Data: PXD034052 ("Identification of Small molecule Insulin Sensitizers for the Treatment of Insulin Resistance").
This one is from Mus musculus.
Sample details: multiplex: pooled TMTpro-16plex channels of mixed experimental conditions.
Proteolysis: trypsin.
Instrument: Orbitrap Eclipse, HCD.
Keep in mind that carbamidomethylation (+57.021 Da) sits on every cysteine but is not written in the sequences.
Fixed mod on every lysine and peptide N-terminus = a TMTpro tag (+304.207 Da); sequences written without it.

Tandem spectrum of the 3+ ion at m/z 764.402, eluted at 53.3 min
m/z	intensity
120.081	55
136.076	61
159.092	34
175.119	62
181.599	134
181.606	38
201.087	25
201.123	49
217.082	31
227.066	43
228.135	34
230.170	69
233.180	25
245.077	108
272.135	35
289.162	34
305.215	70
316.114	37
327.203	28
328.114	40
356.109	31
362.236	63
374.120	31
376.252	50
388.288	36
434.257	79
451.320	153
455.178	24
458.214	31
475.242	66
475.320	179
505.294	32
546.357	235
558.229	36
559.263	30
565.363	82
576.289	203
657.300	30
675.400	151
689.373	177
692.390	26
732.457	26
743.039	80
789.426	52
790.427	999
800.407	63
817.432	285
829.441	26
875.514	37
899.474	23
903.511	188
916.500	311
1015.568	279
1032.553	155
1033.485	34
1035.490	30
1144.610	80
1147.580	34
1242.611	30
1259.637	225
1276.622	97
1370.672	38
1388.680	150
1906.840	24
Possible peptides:
* GLAEDIEN[+0.9840]EVVQITWNR | very high
PTMs: deamidation on N8 | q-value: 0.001 | Protein match: 116 kDa U5 small nuclear ribonucleoprotein component (Eftud2, O08810) | Species: Mus musculus | Observed mass: 2290.184 Da
Peak assignments:
  175.119 y1
  289.162 y2
  475.242 y3
  576.289 y4
  689.373 y5
  817.432 y6
  916.500 y7
  1015.568 y8
  1144.610 y9
  1259.637 y10
  1388.680 y11
  362.236 b1
  475.320 b2
  546.357 b3
  675.400 b4
  790.427 b5
  903.511 b6
  1032.553 b7
  1147.580 b8
  1276.622 b9
  272.135 y2-NH3
  458.214 y3-NH3
  559.263 y4-NH3
  800.407 y6-NH3
  899.474 y7-NH3
  1242.611 y10-NH3
  1370.672 y11-H2O
  875.514 a6
  201.087 int(AE)
  217.082 int(ED-CO)
  227.066 int(ED-H2O)
  228.135 int(VQ)
  245.077 int(ED)
  316.114 int(AED)
  327.203 int(VVQ)
  356.109 int(EN[+0.9840]E-H2O)
  374.120 int(EN[+0.9840]E)
  159.092 Imm-W
  305.215 intact tag